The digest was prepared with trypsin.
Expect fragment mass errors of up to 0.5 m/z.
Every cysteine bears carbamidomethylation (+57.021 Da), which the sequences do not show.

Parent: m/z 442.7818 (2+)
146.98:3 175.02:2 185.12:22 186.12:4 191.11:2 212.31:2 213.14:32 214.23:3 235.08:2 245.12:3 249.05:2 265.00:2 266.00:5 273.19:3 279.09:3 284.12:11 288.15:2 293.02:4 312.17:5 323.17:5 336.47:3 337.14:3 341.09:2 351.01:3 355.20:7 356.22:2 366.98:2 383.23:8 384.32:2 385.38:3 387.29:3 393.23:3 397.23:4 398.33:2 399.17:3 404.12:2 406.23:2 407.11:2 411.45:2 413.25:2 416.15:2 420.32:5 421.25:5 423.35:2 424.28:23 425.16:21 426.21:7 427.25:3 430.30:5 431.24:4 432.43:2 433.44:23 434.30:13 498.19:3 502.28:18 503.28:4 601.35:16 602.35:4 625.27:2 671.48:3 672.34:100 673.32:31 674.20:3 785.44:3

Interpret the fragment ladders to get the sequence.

Precursor: m/z 442.7818; charge: 2+; neutral mass: 883.549 Da.

Series: y; read from: C-terminus; start: water plus a proton (19.018):
y1 175.02: +156.00 = R
y2 288.15: +113.13 = L/I
y3 387.29: +99.14 = V
y4 502.28: +114.99 = D
y5 601.35: +99.07 = V
y6 672.34: +70.99 = A
y7 785.44: +113.10 = L/I
Last y -> MH+ (whole peptide): 99.12 = V

The b ions, taken from the N-terminus, build up from a proton (1.007):
b2 213.14: +212.13 = a gap that fits D + P, or L/I + V (order open)
b3 284.12: +70.98 = A
b4 383.23: +99.11 = V
b5 498.19: +114.96 = D
Spacing between the final b ion and MH+ minus water: 368.36 = residues not identified by this step

The peptide comes out as VLAVDVLR, calculated mass 883.549 Da. Caveat: nothing in these steps tells L from I.

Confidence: 99%
Fragment assignments:
175.02: y1
185.12: a2
213.14: b2
284.12: b3
288.15: y2
355.20: a4
383.23: b4
384.32: b4 13C
387.29: y3
498.19: b5
502.28: y4
503.28: y4 13C
601.35: y5
602.35: y5 13C
672.34: y6
673.32: y6 13C
785.44: y7